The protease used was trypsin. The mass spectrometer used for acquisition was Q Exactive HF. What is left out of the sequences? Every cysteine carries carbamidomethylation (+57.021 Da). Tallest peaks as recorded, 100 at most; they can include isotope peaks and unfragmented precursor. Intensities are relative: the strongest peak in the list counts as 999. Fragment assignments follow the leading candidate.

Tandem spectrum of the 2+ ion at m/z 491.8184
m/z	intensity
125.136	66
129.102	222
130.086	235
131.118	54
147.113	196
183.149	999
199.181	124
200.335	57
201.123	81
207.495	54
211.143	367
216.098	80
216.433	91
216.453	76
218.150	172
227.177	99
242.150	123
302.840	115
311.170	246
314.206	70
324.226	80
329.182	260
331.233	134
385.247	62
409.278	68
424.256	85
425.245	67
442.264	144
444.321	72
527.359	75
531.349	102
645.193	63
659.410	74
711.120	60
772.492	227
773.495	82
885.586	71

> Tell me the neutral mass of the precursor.
Taking the proton mass 1.00728 off the m/z and then multiplying by 2 gives 981.622 Da.

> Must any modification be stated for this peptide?
No, there is none to report.

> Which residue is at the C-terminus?
K, that is, lysine.

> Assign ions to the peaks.
147.11: y1, 218.15: y2, 331.23: y3, 444.32: y4, 531.35: y5, 659.41: y6, 772.49: y7, 885.59: y8, 211.14: b2, 324.23: b3, 129.10: y1-H2O, 130.09: y1-NH3, 201.12: y2-NH3, 314.21: y3-NH3, 183.15: a2, 199.18: internal-LL-CO, 216.10: internal-QS, 227.18: internal-LL, 242.15: internal-LQ, 311.17: internal-LQS-H2O, 329.18: internal-LQS, 385.25: internal-SLLA, 442.26: internal-LLQS, 773.50: y7 isotope

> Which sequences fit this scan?
1) PLLQSLLAK	firm

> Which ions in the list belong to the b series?
b2 and b3.

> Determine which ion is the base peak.
Ion: a2. m/z: 183.149. Corresponds to the first 2 residues (PL), charge 1+, minus CO.